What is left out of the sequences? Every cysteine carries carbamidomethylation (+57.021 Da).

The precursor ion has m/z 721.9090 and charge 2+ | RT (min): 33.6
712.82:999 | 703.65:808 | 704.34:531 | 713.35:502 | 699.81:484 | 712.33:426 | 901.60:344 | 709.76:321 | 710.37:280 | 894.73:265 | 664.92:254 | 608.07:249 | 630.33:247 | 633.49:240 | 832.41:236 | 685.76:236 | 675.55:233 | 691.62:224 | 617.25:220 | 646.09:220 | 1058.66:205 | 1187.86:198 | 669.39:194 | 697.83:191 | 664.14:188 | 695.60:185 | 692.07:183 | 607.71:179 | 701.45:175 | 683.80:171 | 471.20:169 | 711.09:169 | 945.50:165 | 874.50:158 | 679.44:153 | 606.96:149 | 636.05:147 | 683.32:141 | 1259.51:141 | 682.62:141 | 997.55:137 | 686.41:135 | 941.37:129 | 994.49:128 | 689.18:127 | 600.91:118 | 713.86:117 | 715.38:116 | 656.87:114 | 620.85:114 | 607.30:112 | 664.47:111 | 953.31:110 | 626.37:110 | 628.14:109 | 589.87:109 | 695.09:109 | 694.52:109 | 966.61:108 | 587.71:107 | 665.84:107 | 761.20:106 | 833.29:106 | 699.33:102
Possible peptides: {"VRELLAQGVSQSR": "99%"}
Precursor error: +2.3 ppm
Explained intensity: 19%
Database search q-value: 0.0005
Peak annotations:
m/z 633.49: y_6
m/z 832.41: y_8
m/z 945.50: y_9
m/z 1058.66: y_10
m/z 1187.86: y_11
m/z 682.62: b_6
m/z 966.61: b_9
m/z 664.47: b_6-H2O
m/z 712.82: p-H2O 2+
m/z 833.29: y_8 M+1

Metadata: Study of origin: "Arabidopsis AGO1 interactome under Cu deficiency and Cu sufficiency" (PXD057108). Sample species: Arabidopsis thaliana. Experimental condition: strain: Col-0; material: seedlings; time: 12 days growth; extract: Strep-Tactin affinity purification of TST-AGO1 complexes. Enzyme: trypsin. Setup: Orbitrap Fusion, CID. Fragment tolerance: 0.5 m/z.